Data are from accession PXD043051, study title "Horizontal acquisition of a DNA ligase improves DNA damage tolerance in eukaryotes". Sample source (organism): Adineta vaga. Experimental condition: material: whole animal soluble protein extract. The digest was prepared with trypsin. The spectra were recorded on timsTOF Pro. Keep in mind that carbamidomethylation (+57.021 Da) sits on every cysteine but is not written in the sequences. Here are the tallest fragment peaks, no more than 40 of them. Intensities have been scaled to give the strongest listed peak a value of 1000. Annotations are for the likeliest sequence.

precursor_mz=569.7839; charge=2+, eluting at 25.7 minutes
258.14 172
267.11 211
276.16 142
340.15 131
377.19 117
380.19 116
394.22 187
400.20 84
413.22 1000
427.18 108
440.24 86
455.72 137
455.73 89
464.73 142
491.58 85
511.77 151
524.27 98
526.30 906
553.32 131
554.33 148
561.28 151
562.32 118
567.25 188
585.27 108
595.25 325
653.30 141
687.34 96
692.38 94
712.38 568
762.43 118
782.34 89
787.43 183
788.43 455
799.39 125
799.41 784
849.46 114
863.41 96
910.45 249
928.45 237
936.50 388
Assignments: 276.16 y2 +EK; 413.22 y3 +H; 526.30 y4 +I; 712.38 y5 +W; 799.41 y6 +S; 928.45 y7 +E; 464.73 y7++; 340.15 b3 +(-18.01)-EVE; 427.18 b4 +S; 863.41 b7 +WIH; 258.14 y2-H2O; 910.45 y7-H2O; 455.72 y7-H2O++; 595.25 b5-H2O; 267.11 int. HE; 380.19 int. IHE; 524.27 int. SWIH
Assignment: (-18.01)-EVESWIHEK 0.75; or something else 0.25